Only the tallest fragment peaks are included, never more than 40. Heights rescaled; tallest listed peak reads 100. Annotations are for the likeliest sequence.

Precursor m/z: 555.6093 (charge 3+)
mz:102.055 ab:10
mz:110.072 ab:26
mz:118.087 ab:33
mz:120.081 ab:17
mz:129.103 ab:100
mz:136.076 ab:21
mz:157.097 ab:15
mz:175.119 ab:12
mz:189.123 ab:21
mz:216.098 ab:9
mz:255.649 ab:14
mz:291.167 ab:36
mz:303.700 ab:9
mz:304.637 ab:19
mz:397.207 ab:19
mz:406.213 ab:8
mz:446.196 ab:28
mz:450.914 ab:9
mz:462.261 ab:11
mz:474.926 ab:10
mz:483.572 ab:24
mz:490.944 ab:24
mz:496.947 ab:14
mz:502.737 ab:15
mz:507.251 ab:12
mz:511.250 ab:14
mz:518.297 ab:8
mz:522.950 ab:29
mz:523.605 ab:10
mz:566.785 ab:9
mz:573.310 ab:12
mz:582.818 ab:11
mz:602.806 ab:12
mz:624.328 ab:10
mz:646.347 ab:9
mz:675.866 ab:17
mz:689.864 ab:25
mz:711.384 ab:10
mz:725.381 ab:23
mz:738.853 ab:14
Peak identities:
118.087 y1 +V
189.123 y2 +A
304.637 b4^2
446.196 b7^2 +APD
502.737 b8^2 +L
566.785 b9^2 +K
738.853 b13^2
255.649 b4-H3PO4^2
291.167 b5-H3PO4^2
397.207 b7-H3PO4^2
689.864 b13-H3PO4^2
725.381 b14-H3PO4^2
522.950 precursor-H3PO4^3
216.098 internal-SGA
102.055 imm(E)
Candidate peptides:
  RQRS[Phospho]APDLKESGAAV 99%
Mods: phosphorylation on S4 | Mass error: +1.1 ppm | Cleavages seen: 6 of 14 | Neutral mass: 1663.806 Da | Order not shown by the fragments: R1-S4, A5-D7, E10-A13

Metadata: In terms of species, the sample is from Homo sapiens. Sample details: material: cultured cells (cell line). Recorded on Q Exactive HF.